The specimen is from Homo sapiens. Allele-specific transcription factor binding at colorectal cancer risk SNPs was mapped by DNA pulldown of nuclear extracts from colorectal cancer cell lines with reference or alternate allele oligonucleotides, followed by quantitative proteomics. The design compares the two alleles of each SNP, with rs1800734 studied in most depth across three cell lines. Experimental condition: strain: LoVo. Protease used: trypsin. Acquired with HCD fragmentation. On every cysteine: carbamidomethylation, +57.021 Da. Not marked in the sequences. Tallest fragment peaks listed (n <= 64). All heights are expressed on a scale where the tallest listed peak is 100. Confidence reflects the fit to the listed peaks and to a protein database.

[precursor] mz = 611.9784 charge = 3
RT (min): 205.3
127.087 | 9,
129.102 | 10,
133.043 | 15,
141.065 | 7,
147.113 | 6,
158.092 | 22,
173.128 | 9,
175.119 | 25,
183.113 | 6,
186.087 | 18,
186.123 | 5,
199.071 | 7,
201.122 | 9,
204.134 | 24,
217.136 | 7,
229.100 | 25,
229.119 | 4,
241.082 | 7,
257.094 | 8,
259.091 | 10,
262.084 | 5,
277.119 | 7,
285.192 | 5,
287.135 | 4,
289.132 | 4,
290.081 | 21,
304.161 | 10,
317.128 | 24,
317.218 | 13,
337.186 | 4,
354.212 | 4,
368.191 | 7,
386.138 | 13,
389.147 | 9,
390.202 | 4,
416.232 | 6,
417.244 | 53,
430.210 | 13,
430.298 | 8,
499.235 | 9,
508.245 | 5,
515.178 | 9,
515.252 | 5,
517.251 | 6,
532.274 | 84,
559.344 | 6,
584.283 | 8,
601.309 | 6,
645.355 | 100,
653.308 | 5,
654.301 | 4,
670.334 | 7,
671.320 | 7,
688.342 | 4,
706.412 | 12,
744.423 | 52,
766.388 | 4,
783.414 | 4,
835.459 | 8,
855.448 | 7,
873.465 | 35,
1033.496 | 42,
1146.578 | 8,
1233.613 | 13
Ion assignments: y1 +R = 175.119, y2 +E = 304.161, y3 +L = 417.244, y4 +D = 532.274, y5 +L = 645.355, y6 +V = 744.423, y7 +E = 873.465, y8 +C = 1033.496, y8++ = 517.251, y9 +I = 1146.578, y10 +S = 1233.613, b2 +NA = 186.087, b3 +M = 317.128, b4 +L = 430.210, b5 +K[+43.0058] = 601.309, b6 +S = 688.342, y2-NH3 = 287.135, y7-H2O = 855.448, y8-H2O++ = 508.245, b5-NH3 = 584.283, b6-H2O = 670.334, b6-NH3 = 671.320, b7-H2O = 783.414, a2 = 158.092, a3 = 289.132, internal SI-CO = 173.128, internal SI-H2O = 183.113, internal SI = 201.122, internal EV = 229.119, internal CE-CO = 262.084, internal LK[+43.0058] = 285.192, internal CE = 290.081, internal CEV = 389.147, internal MLK[+43.0058] = 416.232, imm C(cam) = 133.043
Plausible peptides:
1) NAMLK[+43.0058]SICEVLDLER (fairly high)
Modifications: carbamylation on K5 | Share of listed intensity explained: 72% | Protein match: Protein DEK (DEK, P35659) | Protein positions: 154-168 | Species: Homo sapiens | Order not fixed by the main ion series: N1-A2